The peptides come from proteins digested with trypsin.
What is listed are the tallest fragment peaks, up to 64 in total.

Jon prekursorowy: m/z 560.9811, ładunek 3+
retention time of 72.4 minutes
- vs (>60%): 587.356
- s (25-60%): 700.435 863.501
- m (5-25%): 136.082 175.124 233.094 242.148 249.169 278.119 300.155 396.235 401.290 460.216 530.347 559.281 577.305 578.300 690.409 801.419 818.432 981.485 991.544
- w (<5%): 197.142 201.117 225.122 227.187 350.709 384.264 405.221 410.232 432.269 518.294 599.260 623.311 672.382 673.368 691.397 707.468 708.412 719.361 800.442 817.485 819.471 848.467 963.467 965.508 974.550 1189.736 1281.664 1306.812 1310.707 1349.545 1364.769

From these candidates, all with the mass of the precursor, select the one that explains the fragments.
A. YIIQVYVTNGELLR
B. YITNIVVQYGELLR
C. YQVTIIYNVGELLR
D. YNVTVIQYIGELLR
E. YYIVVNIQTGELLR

Selected: D, YNVTVIQYIGELLR.

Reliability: near certain
Explained peaks:
401.290  y(3)
587.356  y(5)
700.435  y(6)
863.501  y(7)
991.544  y(8)
278.119  b(2)
577.305  b(5)
818.432  b(7)
981.485  b(8)
384.264  y(3)-NH3
974.550  y(8)-NH3
460.216  b(4)-H2O
559.281  b(5)-H2O
672.382  b(6)-H2O
673.368  b(6)-NH3
800.442  b(7)-H2O
801.419  b(7)-NH3
242.148  internal IQ
300.155  internal IGE